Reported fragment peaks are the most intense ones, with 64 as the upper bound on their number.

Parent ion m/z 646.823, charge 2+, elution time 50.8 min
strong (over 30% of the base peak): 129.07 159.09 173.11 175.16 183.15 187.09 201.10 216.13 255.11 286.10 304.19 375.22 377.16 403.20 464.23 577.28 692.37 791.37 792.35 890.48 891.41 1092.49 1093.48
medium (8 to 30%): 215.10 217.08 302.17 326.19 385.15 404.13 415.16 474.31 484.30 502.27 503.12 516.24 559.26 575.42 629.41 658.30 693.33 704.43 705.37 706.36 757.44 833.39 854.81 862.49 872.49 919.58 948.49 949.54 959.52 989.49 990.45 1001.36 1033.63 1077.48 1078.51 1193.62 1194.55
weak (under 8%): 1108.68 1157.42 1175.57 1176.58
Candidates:
#1 VTCVVVDISKDD (firm, 99%)
Mods: none; Formula: C54H93N13O21S; Calculated monoisotopic mass: 1291.6330 Da; Cleavages seen: 9 of 11; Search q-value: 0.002; Peptide ends: one end was not made by the enzyme
Fragment assignments: 173.11: a2, 183.15: b2-H2O, 201.10: b2, 286.10: b3-H2O, 304.19: b3, 375.22: a4, 377.16: y3, 385.15: b4-H2O, 403.20: b4, 404.13: b4 isotope, 464.23: y4, 474.31: a5, 484.30: b5-H2O, 502.27: b5, 503.12: b5 isotope, 559.26: y5-H2O, 577.28: y5, 692.37: y6, 693.33: y6 isotope, 791.37: y7, 792.35: y7 isotope, 872.49: y8-H2O, 890.48: y8, 891.41: y8 isotope, 989.49: y9, 990.45: y9 isotope, 1092.49: y10, 1093.48: y10 isotope, 1175.57: y11-H2O, 1176.58: y11-NH3, 1193.62: y11, 1194.55: y11 isotope

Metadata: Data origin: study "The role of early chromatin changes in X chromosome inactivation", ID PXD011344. The sample under study is from Mus musculus. Sample details: strain: TX1072 female embryonic stem cell line or derived clone; material: embryonic stem cell nuclear extract; extract: anti-FLAG immunoprecipitation, on-bead digest. Peptides were produced with trypsin as the protease. For these measurements the instrument was Orbitrap Fusion and fragmentation was done by HCD. Low-resolution MS/MS; allow 0.5 m/z on fragment masses.